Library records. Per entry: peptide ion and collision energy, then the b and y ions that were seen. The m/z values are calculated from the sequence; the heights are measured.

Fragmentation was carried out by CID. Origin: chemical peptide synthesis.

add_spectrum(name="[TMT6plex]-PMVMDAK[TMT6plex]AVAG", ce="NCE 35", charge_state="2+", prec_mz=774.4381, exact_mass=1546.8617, MZ=np.array([458.263,557.332,616.351,651.869,674.440,688.372,701.404,736.922,745.477,803.399,991.544]), ab=np.array([13,13,27,60,7,13,100,67,47,40,13]), label=["b2","b3","b7++","b8++","y5","b4","b9++","b10++","y6","b5","y8"])

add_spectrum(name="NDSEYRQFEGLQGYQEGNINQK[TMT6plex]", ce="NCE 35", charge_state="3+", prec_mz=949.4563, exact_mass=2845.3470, MZ=np.array([376.276,423.256,446.152,451.766,504.334,516.288,520.725,580.317,585.247,609.215,613.757,618.377,661.849,670.299,690.359,731.461,734.329,754.389,762.839,765.316,810.931,839.442,844.371,845.504,893.375,902.526,903.963,908.400,972.922,977.497,1001.432,1031.568,1040.443,1041.526,1058.454,1114.996,1119.577,1159.627,1169.486,1172.017,1201.109,1226.507,1236.047,1265.630,1309.146,1322.690,1339.591,1379.712,1467.650,1507.770,1524.671,1687.735]), ab=np.array([67,5,10,10,24,10,10,5,10,10,10,100,14,19,29,43,19,38,33,19,10,38,38,33,38,86,62,38,19,29,14,48,33,48,29,86,14,29,52,19,19,19,29,5,5,10,43,19,33,5,14,5]), label=["y1","y5++","b4","y6++","y2","y7++","b8++","y8++","b9++","b5","b10++","y3","y9++","b11++","y10++","y4","b12++","y11++","b13++","b6","y12++","y13++","b14++","y5","b7","y6","y14++","b15++","b16++","y15++","b17++","y7","b8","y16++","b18++","b19++","y17++","y8","b9","b20++","y18++","b10","b21++","y19++","y20++","y9","b11","y10","b12","y11","b13","b14"])

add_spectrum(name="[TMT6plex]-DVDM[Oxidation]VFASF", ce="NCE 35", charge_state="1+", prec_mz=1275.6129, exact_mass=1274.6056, MZ=np.array([444.266,559.292,706.328,717.328,805.396,832.355,931.423,952.465,1023.502,1110.534]), ab=np.array([10,92,28,7,51,5,6,76,100,82]), label=["b2","b3","b4","y6","b5","y7","y8","b6","b7","b8"])

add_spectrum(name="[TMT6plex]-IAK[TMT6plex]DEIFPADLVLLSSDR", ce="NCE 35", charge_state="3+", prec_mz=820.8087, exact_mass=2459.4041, MZ=np.array([343.254,377.178,386.278,395.227,414.291,443.792,451.769,464.210,508.313,509.282,544.801,564.855,577.294,593.327,638.389,666.862,686.916,690.378,722.434,723.404,771.549,779.948,787.925,789.446,836.490,886.576,902.531,942.566,999.108,1015.619,1017.557,1024.067,1042.624,1059.586,1088.595,1128.703,1143.653,1185.647,1275.771,1332.716,1445.800,1558.888,1574.842]), ab=np.array([9,5,5,3,5,86,2,10,98,6,2,63,13,7,100,5,8,17,8,4,11,77,5,24,27,36,41,28,9,6,7,3,7,18,11,10,19,62,15,23,6,2,12]), label=["b1","y3","b3++","y7++","b2","b4++","y8++","y4","b5++","y9++","y10++","b6++","y5","y11++","b7++","y12++","b8++","y6","b9++","y13++","b3","b10++","y14++","y7","b11++","b4","y8","b13++","b14++","b5","y9","y16++","b15++","y17++","y10","b6","b17++","y11","b7","y12","y13","b10","y14"])

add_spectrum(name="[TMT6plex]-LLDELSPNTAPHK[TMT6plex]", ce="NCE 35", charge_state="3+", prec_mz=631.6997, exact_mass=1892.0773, MZ=np.array([257.171,305.697,341.216,343.254,376.276,391.740,456.338,497.288,513.335,540.804,571.365,597.346,610.387,661.867,681.424,700.408,719.380,759.412,775.922,782.472,813.492,896.515,900.524,993.568,1111.620,1212.667,1283.704]), ab=np.array([12,30,3,2,24,3,3,17,13,5,13,2,100,9,8,10,2,4,2,3,18,2,62,3,3,2,10]), label=["y2++","y3++","y4++","b1","y1","y5++","b2","y7++","y2","y8++","b3","y9++","y3","y10++","y4","b4","y11++","b12++","y12++","y5","b5","y6","b6","y7","b8","b9","b10"])

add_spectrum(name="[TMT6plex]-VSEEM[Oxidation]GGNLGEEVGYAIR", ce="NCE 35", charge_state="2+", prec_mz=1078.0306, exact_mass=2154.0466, MZ=np.array([545.313,579.325,674.356,678.393,807.436,993.500,1334.670]), ab=np.array([50,50,100,100,100,100,50]), label=["b3","y5","b4","y6","y7","y9","y13"])

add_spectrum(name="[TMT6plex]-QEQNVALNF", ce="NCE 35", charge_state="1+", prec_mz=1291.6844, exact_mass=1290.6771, MZ=np.array([487.271,615.330,729.373,828.441,899.478,1012.562,1126.605]), ab=np.array([10,14,51,80,90,100,83]), label=["b2","b3","b4","b5","b6","b7","b8"])

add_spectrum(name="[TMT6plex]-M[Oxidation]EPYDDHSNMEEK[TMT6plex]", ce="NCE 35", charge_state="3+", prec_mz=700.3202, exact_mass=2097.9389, MZ=np.array([253.163,317.684,376.276,377.206,483.742,505.318,506.248,552.271,567.242,603.301,609.785,610.758,634.361,667.298,733.300,765.401,766.364,797.821,861.878,862.342,879.444,881.391,966.476,996.418,1133.477]), ab=np.array([3,3,42,18,6,45,30,42,48,42,100,70,91,30,27,45,21,55,6,42,48,61,55,36,6]), label=["y2++","y3++","y1","b1","y6++","y2","b2","y7++","b7++","b3","y8++","b8++","y3","y9++","b10++","y4","b4","b11++","y12++","b12++","y5","b5","y6","b6","b7"])